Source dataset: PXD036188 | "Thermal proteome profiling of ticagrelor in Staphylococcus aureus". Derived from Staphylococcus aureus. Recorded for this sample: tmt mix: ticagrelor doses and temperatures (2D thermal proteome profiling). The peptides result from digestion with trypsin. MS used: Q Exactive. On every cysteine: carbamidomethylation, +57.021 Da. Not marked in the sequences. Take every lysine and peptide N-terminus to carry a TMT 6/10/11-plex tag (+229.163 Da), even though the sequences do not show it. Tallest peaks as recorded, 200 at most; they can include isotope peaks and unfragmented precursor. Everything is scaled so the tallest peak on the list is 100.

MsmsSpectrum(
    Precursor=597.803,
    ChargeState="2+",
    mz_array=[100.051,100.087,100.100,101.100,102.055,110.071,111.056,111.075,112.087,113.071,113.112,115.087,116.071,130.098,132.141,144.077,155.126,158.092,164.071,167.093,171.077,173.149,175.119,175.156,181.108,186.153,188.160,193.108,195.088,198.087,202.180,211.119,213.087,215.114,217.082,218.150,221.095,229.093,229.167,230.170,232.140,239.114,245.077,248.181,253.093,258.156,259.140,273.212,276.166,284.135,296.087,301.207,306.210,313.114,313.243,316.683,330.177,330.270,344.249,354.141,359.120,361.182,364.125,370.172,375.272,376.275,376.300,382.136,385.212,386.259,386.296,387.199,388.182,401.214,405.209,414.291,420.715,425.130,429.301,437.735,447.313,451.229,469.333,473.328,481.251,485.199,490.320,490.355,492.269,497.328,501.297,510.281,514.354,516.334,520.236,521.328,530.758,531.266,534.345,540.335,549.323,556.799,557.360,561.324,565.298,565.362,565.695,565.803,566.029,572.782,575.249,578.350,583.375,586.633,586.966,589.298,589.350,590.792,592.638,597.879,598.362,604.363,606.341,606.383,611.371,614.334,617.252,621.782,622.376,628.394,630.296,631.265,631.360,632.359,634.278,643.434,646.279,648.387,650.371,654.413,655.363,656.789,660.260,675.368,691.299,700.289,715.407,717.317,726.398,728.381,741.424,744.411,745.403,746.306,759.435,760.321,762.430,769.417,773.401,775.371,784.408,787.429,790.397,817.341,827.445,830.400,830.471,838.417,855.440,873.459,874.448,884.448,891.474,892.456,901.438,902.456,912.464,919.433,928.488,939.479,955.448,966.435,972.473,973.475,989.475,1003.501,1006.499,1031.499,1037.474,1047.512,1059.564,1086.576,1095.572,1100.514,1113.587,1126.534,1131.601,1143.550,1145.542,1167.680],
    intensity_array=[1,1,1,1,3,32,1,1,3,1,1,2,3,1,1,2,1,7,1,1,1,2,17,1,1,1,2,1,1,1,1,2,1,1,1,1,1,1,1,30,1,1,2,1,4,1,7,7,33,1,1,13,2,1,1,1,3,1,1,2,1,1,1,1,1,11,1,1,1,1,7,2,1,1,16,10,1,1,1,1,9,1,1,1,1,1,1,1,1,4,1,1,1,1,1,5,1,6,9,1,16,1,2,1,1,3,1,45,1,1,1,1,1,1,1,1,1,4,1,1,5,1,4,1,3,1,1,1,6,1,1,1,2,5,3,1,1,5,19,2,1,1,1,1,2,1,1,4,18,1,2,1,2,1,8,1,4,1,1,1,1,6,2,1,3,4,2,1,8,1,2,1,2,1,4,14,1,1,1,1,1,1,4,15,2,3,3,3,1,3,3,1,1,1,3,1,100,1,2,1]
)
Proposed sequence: ALM[Oxidation]NDETR (99%)
Elemental formula: C45[13C]4H84N13[15N]O18S
Calculated mass: 1193.5913 Da
Bonds covered: 7 of 7
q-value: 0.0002
Order taken from the database: none
Ion assignments: {"102.06": "E immonium", "112.09": "R-NH3 immonium", "158.09": "y1-NH3", "175.12": "y1", "230.17": "tag ion", "258.16": "y2-H2O", "259.14": "y2-NH3", "273.21": "a1", "276.17": "y2", "301.21": "b1", "359.12": "int. NDE", "386.30": "a2", "387.20": "y3-H2O", "388.18": "y3-NH3", "405.21": "y3", "414.29": "b2", "497.33": "b3-CH4SO", "520.24": "y4", "561.32": "b3", "565.80": "precursor-CH4SO 2+", "611.37": "b4-CH4SO", "617.25": "y5-NH3", "634.28": "y5", "675.37": "b4", "717.32": "y6-CH4SO", "726.40": "b5-CH4SO", "790.40": "b5", "830.40": "y7-CH4SO", "855.44": "b6-CH4SO", "919.43": "b6"}